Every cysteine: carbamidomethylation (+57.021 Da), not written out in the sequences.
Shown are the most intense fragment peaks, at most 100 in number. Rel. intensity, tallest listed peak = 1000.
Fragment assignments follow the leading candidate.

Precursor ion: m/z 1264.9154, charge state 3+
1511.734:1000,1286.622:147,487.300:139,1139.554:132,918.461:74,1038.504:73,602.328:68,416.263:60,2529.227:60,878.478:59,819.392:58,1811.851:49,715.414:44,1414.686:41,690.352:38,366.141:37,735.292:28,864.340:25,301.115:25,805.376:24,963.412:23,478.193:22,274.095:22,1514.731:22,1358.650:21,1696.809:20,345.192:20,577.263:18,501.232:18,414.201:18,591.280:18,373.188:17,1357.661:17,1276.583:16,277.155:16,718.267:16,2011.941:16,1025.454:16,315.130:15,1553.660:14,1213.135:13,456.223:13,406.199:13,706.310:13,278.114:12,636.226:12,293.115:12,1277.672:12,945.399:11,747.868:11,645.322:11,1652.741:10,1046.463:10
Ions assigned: y4 = 416.26, y5 = 487.30, y6 = 602.33, y7 = 715.41, y8 = 878.48, y9 = 1038.50, y10 = 1139.55, y11 = 1286.62, y12 = 1357.66, y13 = 1414.69, y14 = 1511.73, y16 = 1696.81, y17 = 1811.85, y19 = 2011.94, b2 = 277.16, b3 = 406.20, b5 = 591.28, b6 = 690.35, b7 = 819.39, b8 = 918.46, b12 = 1276.58, b15 = 1652.74, y14-NH3^2 = 747.87, int. YN = 278.11, int. YE = 293.12, int. DGQ = 301.12, int. EGQ = 315.13, int. PGAF = 373.19, int. EGQV = 414.20, int. YEGQ = 478.19
Proposed peptides:
- IYEGQVEVN[Deamidated]GGEYNVESIDGQPGAFTCYLDAGLAR (very likely)
Modified residues: deamidation on N9; Monoisotopic mass: 3791.7261 Da; Matched intensity: 83%; Cleavages seen: 22 of 34; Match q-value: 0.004; Protein: Large ribosomal subunit protein uL18 (Rpl5, P47962); Location: 118-152; Species: Mus musculus; Measured neutral mass: 3791.724 Da

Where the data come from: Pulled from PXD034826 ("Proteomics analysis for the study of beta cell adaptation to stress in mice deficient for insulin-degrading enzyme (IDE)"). The sample derives from Mus musculus. The sample: strain: NOD; material: pancreatic islets. Cleaved with trypsin. Instrument used: timsTOF. Where isotope peaks gave a fragment's charge, it was converted to its singly charged m/z.